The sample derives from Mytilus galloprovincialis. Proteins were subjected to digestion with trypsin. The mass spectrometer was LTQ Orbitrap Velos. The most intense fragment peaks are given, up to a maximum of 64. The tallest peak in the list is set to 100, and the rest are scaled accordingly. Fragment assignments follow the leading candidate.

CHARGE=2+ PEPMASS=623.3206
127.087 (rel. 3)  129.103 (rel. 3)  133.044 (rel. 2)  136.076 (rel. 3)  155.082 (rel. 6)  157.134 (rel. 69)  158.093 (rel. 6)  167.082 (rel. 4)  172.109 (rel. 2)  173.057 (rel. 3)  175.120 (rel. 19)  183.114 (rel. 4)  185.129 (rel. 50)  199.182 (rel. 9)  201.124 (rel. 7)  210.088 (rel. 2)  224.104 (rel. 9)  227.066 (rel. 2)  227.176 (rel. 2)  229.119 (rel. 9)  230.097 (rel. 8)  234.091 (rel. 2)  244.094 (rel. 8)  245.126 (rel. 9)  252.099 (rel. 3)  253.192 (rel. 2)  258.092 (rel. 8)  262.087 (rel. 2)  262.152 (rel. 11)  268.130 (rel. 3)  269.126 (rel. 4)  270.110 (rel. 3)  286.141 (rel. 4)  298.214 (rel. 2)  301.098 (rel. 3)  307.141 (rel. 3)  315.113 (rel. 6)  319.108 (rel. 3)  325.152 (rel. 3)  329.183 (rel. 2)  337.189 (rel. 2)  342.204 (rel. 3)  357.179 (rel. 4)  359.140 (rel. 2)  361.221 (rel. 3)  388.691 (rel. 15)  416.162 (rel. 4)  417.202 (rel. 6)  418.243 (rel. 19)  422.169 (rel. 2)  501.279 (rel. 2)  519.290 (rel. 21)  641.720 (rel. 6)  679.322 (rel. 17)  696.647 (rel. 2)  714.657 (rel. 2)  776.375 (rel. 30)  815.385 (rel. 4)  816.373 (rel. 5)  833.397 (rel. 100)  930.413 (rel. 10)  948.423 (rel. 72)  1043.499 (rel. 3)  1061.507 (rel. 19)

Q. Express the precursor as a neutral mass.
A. (m/z − 1.00728) × 2 = 1244.627 Da.

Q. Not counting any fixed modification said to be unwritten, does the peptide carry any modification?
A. Yes: carbamidomethylation on C7.

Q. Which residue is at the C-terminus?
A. Arginine (R).

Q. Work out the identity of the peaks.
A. 175.120 (y(1) +R), 262.152 (y(2) +S), 361.221 (y(3) +V), 418.243 (y(4) +G), 519.290 (y(5) +T), 679.322 (y(6) +C(cam)), 776.375 (y(7) +P), 388.691 (y(7)^2), 833.397 (y(8) +G), 417.202 (y(8)^2), 948.423 (y(9) +D), 1061.507 (y(10) +I), 185.129 (b(2) +AL), 298.214 (b(3) +I), 158.093 (y(1)-NH3), 245.126 (y(2)-NH3), 501.279 (y(5)-H2O), 815.385 (y(8)-H2O), 816.373 (y(8)-NH3), 930.413 (y(9)-H2O), 1043.499 (y(10)-H2O), 157.134 (a(2)), 127.087 (int. GP-CO), 155.082 (int. GP), 173.057 (int. DG), 199.182 (int. LI-CO), 201.124 (int. ID-CO), 227.176 (int. LI), 229.119 (int. ID), 230.097 (int. PC(cam)-CO), 234.091 (int. C(cam)T-CO), 258.092 (int. PC(cam)), 262.087 (int. C(cam)T), 270.110 (int. DGP), 286.141 (int. IDG), 301.098 (int. C(cam)TG-H2O), 315.113 (int. GPC(cam)), 319.108 (int. C(cam)TG), 342.204 (int. LID), 359.140 (int. PC(cam)T), 416.162 (int. GPC(cam)T), 133.044 (imm. C(cam))

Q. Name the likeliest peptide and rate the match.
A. ALIDGPC(cam)TGVSR
Estimated confidence: high
Not ruled out: none